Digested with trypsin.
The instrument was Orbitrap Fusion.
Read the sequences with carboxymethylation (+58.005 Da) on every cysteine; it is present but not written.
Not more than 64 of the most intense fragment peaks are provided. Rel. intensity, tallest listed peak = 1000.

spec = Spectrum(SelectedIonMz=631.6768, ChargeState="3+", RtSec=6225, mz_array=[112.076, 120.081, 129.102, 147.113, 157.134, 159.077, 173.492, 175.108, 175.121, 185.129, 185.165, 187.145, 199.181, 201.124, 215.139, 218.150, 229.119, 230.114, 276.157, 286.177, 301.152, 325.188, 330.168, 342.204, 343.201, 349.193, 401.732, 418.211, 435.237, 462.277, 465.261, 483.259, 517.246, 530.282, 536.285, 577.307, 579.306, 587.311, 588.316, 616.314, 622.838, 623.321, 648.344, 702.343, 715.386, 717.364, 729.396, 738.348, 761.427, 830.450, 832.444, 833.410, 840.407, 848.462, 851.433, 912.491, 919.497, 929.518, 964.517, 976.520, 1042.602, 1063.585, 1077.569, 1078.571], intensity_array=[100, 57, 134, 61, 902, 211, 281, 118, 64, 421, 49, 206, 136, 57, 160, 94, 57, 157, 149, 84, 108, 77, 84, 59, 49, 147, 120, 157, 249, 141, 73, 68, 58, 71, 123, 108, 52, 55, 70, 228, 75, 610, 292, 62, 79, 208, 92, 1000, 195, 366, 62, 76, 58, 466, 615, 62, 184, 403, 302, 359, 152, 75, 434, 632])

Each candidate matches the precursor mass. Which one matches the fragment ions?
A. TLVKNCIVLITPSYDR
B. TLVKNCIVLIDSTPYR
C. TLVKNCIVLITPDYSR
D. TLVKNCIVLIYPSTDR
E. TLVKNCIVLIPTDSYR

Answer: B
The b and y ion matches total 11 for A, 14 for B, 11 for C, 11 for D and 11 for E.

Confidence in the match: 99%
Annotation: 175.121 is y1; 187.145 is a2; 215.139 is b2; 342.204 is int LID; 418.211 is y3-17; 435.237 is y3; 465.261 is b8^2+; 517.246 is int KNCI; 536.285 is y4; 623.321 is y5; 717.364 is b6; 738.348 is y6; 830.450 is b7; 851.433 is y7; 912.491 is b8-17; 929.518 is b8; 964.517 is y8; 1042.602 is b9; 1063.585 is y9